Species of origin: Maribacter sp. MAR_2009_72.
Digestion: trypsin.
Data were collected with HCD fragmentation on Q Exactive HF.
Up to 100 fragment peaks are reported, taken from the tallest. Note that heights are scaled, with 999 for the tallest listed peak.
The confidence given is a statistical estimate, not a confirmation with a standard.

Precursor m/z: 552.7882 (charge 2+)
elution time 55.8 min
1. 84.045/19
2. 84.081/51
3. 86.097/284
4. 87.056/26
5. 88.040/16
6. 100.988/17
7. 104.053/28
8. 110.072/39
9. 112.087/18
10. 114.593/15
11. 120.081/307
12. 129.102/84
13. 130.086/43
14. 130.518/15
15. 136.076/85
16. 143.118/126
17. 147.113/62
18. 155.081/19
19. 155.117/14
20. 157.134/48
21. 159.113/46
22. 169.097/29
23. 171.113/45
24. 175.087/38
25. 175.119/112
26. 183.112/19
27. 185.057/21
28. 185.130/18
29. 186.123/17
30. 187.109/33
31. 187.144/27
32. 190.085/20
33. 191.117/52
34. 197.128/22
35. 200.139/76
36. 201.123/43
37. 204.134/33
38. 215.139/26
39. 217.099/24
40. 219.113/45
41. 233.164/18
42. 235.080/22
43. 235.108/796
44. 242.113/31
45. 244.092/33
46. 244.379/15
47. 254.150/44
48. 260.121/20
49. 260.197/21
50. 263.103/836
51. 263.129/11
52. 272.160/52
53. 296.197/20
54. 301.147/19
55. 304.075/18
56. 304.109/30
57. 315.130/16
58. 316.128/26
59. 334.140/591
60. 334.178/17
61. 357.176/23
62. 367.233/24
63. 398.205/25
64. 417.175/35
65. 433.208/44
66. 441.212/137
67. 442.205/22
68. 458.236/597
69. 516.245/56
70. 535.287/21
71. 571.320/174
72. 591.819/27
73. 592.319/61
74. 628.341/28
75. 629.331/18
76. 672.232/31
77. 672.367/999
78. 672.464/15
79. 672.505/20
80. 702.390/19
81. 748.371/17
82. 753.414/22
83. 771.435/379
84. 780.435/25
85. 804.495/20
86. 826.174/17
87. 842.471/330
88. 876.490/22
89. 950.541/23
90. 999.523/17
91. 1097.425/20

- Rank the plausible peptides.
  DFAVTIPGER, near certain, 99%

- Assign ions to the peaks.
  175.119 [y1 +R] | 458.236 [y4 +PGE] | 571.320 [y5 +I] | 672.367 [y6 +T] | 771.435 [y7 +V] | 842.471 [y8 +A] | 263.103 [b2 +DF] | 334.140 [b3 +A] | 433.208 [b4 +V] | 441.212 [y4-17] | 316.128 [b3-18] | 516.245 [b5-18] | 629.331 [b6-18] | 88.040 [a1] | 235.108 [a2] | 143.118 [int(AV-28)] | 155.081 [int(PG)] | 171.113 [int(AV)] | 183.112 [int(VT-18)] | 187.144 [int(TI-28)] | 191.117 [int(FA-28)] | 197.128 [int(TI-18)] | 201.123 [int(VT)] | 215.139 [int(TI)] | 219.113 [int(FA)] | 254.150 [int(AVT-18)] | 272.160 [int(AVT)] | 84.045 [imm. E-18] | 86.097 [imm. L/I] | 112.087 [imm. R-17] | 120.081 [imm. F]